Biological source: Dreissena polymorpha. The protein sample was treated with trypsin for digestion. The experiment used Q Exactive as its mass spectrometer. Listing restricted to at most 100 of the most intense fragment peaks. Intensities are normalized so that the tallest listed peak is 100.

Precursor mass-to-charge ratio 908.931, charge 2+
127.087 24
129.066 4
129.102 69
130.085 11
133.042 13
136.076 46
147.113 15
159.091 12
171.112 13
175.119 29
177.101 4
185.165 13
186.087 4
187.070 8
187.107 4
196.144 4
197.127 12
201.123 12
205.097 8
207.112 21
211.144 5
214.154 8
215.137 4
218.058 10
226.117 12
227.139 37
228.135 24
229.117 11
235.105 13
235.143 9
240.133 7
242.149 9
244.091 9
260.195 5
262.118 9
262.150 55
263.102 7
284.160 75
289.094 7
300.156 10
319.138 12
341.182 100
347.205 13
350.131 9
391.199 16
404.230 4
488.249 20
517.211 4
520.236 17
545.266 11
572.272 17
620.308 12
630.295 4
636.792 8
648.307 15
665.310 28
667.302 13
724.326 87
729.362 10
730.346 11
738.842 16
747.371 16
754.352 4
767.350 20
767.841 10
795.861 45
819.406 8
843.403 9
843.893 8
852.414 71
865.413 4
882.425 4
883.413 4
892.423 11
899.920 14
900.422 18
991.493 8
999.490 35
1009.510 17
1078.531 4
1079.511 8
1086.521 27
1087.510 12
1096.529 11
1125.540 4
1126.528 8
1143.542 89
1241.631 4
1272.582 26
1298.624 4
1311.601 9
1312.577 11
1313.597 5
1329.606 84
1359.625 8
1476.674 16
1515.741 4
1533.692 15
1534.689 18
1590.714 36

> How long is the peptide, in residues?
Number of residues: 17.

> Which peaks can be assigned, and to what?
{"y1": 175.12, "y2": 262.15, "y4": 520.24, "y5": 667.30, "y6": 724.33, "y7": 852.41, "y8": 999.49, "y9": 1086.52, "y10": 1143.54, "y10++": 572.27, "y11": 1272.58, "y11++": 636.79, "y12": 1329.61, "y12++": 665.31, "y13": 1476.67, "y13++": 738.84, "y14": 1533.69, "y14++": 767.35, "y15": 1590.71, "y15++": 795.86, "b2": 227.14, "b3": 284.16, "b4": 341.18, "b5": 488.25, "b6": 545.27, "y10-H2O": 1125.54, "y10-NH3": 1126.53, "y12-H2O": 1311.60, "y12-NH3": 1312.58, "y16-H2O++": 843.40, "y16-NH3++": 843.89, "parent-H2O++": 899.92, "parent-NH3++": 900.42, "internal-LG": 171.11, "internal-GF-CO": 177.10, "internal-GE": 187.07, "internal-GF": 205.10, "internal-LGG": 228.14, "internal-GEG": 244.09, "internal-GGF": 262.12, "internal-GGFG": 319.14, "y14 M+1": 1534.69}

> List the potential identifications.
[Acetyl]-ALGGFGEGSFKGFEESR 99%

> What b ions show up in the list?
b2, b3, b4, b5 and b6.

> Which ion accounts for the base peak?
Peak at m/z 341.182, assigned b4: the first 4 residues (ALGG), charge 1+.

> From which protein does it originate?
t-SNARE coiled-coil homology domain-containing protein (DPMN_160642, A0A9D4EN82), residues 2 to 18.